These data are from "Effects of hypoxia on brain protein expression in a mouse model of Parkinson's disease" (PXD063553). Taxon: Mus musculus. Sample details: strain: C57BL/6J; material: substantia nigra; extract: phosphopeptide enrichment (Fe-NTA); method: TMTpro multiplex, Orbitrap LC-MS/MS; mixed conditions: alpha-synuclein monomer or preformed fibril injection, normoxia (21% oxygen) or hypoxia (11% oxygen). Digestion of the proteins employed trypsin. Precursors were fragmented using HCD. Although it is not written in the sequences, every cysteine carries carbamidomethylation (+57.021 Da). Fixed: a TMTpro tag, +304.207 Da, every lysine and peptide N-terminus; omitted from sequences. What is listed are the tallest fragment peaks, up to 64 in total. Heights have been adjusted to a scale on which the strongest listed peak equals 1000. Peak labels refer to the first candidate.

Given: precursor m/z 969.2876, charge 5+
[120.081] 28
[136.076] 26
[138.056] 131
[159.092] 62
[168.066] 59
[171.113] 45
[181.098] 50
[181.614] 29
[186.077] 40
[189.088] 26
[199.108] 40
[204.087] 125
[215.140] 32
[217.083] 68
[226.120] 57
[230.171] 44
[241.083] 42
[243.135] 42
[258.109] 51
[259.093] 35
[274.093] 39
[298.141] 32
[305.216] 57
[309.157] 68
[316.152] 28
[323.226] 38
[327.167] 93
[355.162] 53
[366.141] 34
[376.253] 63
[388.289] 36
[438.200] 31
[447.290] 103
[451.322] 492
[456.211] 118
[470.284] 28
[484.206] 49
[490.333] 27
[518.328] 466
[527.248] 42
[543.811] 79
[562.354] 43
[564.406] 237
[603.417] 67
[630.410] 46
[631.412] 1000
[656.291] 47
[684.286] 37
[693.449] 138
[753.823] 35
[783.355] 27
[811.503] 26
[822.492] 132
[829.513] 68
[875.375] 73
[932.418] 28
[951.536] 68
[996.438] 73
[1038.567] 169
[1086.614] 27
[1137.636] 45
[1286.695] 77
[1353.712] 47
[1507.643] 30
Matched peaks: 631.412 [b4] | 451.322 [y1] | 518.328 [b3] | 564.406 [y2] | 1038.567 [y6] | 693.449 [y3] | 822.492 [y4] | 456.211 [int(PTQE)] | 447.290 [b2] | 327.167 [int(PTQ)] | 1286.695 [b10] | 951.536 [y5] | 829.513 [b6] | 217.083 [int(SE)] | 309.157 [int(PTQ-H2O)] | 603.417 [a4] | 376.253 [b1] | 159.092 [Imm-W] | 226.120 [int(PQ)] | 305.216 [tag ion] | 355.162 [int(EPQ)] | 258.109 [int(QE)] | 181.098 [int(PT-H2O)] | 484.206 [int(EPQE)] | 1353.712 [y9] | 656.291 [int(PTQEAE)] | 1137.636 [y7] | 171.113 [int(GI)] | 243.135 [int(IE)] | 527.248 [int(PTQEA)] | 241.083 [int(EE-H2O)] | 199.108 [int(PT)] | 684.286 [int(PQEEAE)] | 259.093 [int(EE)] | 298.141 [int(AEP)] | 215.140 [int(IE-CO)] | 316.152 [int(VSE)] | 1086.614 [b8] | 490.333 [a3] | 811.503 [b6-H2O] | 189.088 [int(SE-CO)]
Rank 1: AAALPTQEAEPQEEAEVVHEDNEWGIELVSEVSEEELK
Confidence in the match: probable, 90%
Modifications: only the fixed ones; Error: +2.3 ppm; Explained intensity: 80%; Bond coverage: 15 of 37; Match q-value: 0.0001; Organism: Mus musculus; Residues whose order the peaks leave open: P5-T6, Q7-E8, A9-E10, P11-V29, S30-E31